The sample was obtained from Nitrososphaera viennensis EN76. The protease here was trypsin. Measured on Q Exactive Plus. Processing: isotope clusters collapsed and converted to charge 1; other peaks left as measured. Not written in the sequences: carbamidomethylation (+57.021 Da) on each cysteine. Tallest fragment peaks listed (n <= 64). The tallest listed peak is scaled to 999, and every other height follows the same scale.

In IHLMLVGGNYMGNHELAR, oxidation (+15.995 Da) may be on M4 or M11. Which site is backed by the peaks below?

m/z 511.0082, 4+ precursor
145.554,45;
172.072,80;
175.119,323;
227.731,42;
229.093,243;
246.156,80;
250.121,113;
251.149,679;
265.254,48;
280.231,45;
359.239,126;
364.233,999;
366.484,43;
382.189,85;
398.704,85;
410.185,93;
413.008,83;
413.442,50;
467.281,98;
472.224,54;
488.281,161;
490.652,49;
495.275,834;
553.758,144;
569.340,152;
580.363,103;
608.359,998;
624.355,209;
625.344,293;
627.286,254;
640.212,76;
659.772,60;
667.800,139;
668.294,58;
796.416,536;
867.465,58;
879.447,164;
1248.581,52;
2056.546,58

Assigned site M11: IHLMLVGGNYM[+15.9949]GNHELAR. Checked against b4 at 495.275, y9²⁺ at 553.758 and b5 at 608.359: M11 fits, no fit for M4.

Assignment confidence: 99%
Annotated peaks: internal-GN 172.072; y1 175.119; internal-GGN 229.093; y2 246.156; b2 251.149; y3 359.239; b3 364.233; internal-HLM 382.189; y7²⁺ 398.704; a4 467.281; y8²⁺ 472.224; y4 488.281; b4 495.275; y9²⁺ 553.758; a5 580.363; b5 608.359; y5 625.344; y12²⁺ 667.800; y7 796.416; y8-CH4SO 879.447